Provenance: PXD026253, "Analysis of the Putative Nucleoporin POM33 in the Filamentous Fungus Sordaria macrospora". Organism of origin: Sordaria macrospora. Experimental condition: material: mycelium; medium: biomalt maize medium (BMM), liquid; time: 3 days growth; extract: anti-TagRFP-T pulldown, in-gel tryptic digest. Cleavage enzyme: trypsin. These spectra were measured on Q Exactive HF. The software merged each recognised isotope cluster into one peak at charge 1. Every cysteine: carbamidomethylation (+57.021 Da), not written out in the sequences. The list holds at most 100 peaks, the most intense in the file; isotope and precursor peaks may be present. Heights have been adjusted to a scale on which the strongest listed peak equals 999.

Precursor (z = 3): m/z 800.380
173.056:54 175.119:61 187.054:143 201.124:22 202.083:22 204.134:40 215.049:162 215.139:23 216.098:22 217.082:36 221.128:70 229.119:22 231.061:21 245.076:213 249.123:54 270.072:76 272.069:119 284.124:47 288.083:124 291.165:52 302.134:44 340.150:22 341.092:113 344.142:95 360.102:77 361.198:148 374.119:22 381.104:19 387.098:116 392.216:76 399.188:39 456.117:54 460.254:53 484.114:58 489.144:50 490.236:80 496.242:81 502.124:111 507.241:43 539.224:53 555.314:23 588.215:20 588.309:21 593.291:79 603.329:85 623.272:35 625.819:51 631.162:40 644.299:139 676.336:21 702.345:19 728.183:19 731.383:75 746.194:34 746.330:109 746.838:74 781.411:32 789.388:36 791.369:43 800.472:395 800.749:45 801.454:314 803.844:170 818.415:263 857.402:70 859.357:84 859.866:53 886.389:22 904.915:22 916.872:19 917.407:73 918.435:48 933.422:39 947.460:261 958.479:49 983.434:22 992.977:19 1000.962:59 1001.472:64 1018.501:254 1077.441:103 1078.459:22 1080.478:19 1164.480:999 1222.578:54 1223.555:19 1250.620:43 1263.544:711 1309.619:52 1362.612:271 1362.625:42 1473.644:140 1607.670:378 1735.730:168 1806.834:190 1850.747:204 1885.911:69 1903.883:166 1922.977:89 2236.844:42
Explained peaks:
y1: 175.119
b3-H2O: 284.124
b3: 302.134
y2: 361.198
b4: 399.188
y3: 490.236
b5: 496.242
b6: 593.291
y4: 603.329
y5: 731.383
y6: 818.415
y7: 947.460
y18++: 1000.962
y18++ isotope: 1001.472
y8: 1018.501
y10: 1222.578
y11: 1309.619
y16: 1806.834
y17: 1903.883
Best hit: VSDPPPPPSESSGFAESQLEWR (high, 99%)
Explained intensity: 21%
Backbone bonds with an ion: 14 of 21
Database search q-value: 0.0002
From protein: Transmembrane protein UsgS (SMACR_03523, A0A8S9A2Y1)
Precursor neutral mass: 2398.118 Da
Stretches of unproven order: V1-D3, P7-S11, G13-F14